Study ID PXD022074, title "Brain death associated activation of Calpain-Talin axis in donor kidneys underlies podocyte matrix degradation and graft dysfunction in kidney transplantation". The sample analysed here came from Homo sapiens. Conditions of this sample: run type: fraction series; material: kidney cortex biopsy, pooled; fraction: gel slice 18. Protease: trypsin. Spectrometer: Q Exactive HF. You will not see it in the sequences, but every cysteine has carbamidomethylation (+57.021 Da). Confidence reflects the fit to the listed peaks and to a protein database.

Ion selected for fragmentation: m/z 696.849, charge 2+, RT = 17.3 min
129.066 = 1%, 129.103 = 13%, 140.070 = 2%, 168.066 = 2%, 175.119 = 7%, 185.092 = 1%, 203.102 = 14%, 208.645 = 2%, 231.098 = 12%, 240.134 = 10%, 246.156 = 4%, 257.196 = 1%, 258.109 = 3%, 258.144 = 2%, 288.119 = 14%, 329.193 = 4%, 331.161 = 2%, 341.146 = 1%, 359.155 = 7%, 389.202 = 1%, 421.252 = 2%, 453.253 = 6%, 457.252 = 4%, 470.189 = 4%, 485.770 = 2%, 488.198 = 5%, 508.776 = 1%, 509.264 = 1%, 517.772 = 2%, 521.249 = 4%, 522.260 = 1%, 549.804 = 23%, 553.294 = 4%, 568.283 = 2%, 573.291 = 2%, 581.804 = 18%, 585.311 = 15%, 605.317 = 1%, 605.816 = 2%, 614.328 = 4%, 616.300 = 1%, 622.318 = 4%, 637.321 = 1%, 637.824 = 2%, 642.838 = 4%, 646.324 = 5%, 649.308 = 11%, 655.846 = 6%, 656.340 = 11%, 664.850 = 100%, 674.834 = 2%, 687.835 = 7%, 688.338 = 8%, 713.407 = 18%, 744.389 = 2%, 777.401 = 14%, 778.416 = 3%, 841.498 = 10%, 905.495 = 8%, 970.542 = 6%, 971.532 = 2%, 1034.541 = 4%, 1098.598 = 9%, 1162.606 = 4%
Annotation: y1 +R (175.119), y2 +A (246.156), y4 +QM[Oxidation] (521.249), y5 +Q (649.308), y6 +K (777.401), y6(2+) (389.202), y7 +K (905.495), y7(2+) (453.253), y8 +E (1034.541), y8(2+) (517.772), y9(2+) +A (553.294), y10 +G (1162.606), y10(2+) (581.804), y11(2+) +E (646.324), b2 +TE (231.098), b3 +G (288.119), b4 +A (359.155), b5 +E (488.198), b6 +K (616.300), b7 +K (744.389), y3-CH4SO (329.193), y4-CH4SO (457.252), y5-CH4SO (585.311), y6-CH4SO (713.407), y7-CH4SO (841.498), y7-CH4SO(2+) (421.252), y8-CH4SO (970.542), y8-NH3(2+) (509.264), y10-CH4SO (1098.598), y10-CH4SO(2+) (549.804), y10-NH3(2+) (573.291), y11-CH4SO(2+) (614.328), y11-H2O(2+) (637.321), b4-H2O (341.146), b5-H2O (470.189), a2 (203.102), a4 (331.161), precursor-CH4SO(2+) (664.850), precursor-NH3(2+) (688.338), internal EGA (258.109), y11-H2O(2+) 13C (637.824)
Best candidate: TEGAEKKQQM[Oxidation]AR
Match confidence: 99%
PTMs: oxidation on M10; Chemical formula: C55H97N19O21S; Monoisotopic mass: 1391.6827 Da; Bonds covered: 10 of 11; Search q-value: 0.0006; Protein: 14-3-3 protein zeta/delta (YWHAZ, P63104); Location: 69-80; Organism: Homo sapiens; Observed mass: 1391.683 Da; Order not fixed by the main ion series: Q9-M10